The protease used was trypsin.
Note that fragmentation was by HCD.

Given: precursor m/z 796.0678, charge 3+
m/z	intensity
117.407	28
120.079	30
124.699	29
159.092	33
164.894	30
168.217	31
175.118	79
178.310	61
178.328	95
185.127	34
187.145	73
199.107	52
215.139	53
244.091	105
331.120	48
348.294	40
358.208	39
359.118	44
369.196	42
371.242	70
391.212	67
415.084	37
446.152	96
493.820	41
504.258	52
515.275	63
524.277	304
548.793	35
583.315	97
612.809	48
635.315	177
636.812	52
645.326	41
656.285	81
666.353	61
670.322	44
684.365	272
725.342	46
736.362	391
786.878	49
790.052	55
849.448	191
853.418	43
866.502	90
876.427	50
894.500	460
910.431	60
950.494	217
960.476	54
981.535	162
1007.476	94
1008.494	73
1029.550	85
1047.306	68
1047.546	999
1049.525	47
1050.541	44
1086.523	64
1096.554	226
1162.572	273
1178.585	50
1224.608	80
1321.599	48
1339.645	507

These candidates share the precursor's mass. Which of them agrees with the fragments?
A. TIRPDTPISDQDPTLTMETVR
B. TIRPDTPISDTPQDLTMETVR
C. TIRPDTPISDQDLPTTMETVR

TIRPDTPISDQDPTLTMETVR, listed as A. Matched b and y fragment ions: 24 for A, 16 for B and 22 for C.

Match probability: 99%
Annotation: 175.118: y1, 187.145: a2, 199.107: int TP, 215.139: b2, 244.091: int DQ, 358.208: y3-NH3, 359.118: int DQD, 371.242: b3, 391.212: b7 2+, 446.152: int SDQD, 515.275: y9-H2O 2+, 524.277: y9 2+, 548.793: b10 2+, 583.315: b5, 612.809: b11 2+, 635.315: y5, 636.812: y11-H2O 2+, 656.285: int PISDQD, 666.353: b6-H2O, 670.322: b12 2+, 684.365: b6, 736.362: y6, 790.052: precursor-H2O 3+, 849.448: y7, 866.502: a8, 876.427: b16 2+, 894.500: b8, 950.494: y8, 981.535: b9, 1008.494: y18 2+, 1029.550: y9-H2O, 1047.546: y9, 1086.523: y19 2+, 1096.554: b10, 1162.572: y10, 1224.608: b11, 1339.645: b12